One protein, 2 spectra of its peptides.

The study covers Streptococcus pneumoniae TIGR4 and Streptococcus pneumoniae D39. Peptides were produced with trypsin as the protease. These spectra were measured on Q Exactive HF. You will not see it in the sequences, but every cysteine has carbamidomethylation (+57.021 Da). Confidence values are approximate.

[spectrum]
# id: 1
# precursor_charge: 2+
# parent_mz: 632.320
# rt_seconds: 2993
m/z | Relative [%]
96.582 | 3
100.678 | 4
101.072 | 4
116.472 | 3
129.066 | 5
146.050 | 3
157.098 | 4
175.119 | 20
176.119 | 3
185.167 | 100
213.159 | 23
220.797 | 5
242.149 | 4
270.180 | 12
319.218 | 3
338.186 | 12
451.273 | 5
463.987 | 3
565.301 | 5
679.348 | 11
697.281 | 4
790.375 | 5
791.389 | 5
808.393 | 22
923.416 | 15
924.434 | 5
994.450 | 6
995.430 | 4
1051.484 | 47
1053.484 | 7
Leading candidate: LVGADENNIYR (prob. 99%)
Identified fragments: 129.066 = GA internal, 157.098 = VG internal, 175.119 = y1, 185.167 = a2, 213.159 = b2, 270.180 = b3, 338.186 = y2, 451.273 = y3, 565.301 = y4, 679.348 = y5, 790.375 = y6-H2O, 808.393 = y6, 923.416 = y7, 994.450 = y8, 1051.484 = y9

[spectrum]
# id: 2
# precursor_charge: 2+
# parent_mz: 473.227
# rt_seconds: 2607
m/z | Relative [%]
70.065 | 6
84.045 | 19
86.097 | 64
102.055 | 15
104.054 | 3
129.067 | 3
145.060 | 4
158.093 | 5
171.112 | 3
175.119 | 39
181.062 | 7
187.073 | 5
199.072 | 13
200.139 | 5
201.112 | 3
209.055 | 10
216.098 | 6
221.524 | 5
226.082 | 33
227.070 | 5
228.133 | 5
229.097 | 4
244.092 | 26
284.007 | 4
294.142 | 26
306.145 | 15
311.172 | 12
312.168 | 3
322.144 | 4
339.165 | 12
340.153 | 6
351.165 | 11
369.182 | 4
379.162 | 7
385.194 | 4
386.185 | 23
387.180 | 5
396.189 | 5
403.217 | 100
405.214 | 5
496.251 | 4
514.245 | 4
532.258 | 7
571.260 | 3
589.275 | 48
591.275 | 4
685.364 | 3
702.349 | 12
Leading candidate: ENLGEPMR (prob. 99%)
Identified fragments: 70.065 = immonium P, 84.045 = immonium E-H2O, 86.097 = immonium L/I, 102.055 = a1, 104.054 = immonium M, 158.093 = y1-NH3, 171.112 = LG internal, 175.119 = y1, 187.073 = GE internal, 200.139 = NL-CO internal, 216.098 = a2, 226.082 = b2-H2O, 227.070 = b2-NH3, 228.133 = NL internal, 244.092 = b2, 339.165 = b3-H2O, 340.153 = b3-NH3, 386.185 = y3-NH3, 396.189 = b4-H2O, 403.217 = y3, 514.245 = y4-H2O, 532.258 = y4, 571.260 = y5-H2O, 589.275 = y5, 702.349 = y6

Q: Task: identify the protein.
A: UDP-N-acetylglucosamine 2-epimerase (non-hydrolyzing) (cps4I, A0A0H2UNF3, Streptococcus pneumoniae).

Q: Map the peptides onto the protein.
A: ENLGEPMR (208-215), LVGADENNIYR (316-326).

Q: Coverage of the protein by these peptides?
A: 19 of its 365 residues (5%).